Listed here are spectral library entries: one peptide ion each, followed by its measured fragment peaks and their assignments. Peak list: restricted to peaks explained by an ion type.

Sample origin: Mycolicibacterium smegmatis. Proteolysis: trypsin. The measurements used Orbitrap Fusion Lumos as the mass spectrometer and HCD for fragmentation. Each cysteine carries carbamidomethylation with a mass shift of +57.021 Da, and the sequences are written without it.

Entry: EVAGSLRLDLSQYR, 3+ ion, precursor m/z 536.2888
136.075 5 immonium Y
171.112 5 internal-VA
175.118 5 y1
201.122 35 a2
211.106 8 b2-H2O
229.117 8 b2
282.143 8 b3-H2O
525.787 6 y8²⁺
553.270 11 y4
582.326 10 y9²⁺
625.842 21 y10²⁺
654.353 63 y11²⁺
689.872 100 y12²⁺
713.387 4 b7
739.401 4 y13²⁺
923.490 3 b9-H2O
How sure: 99%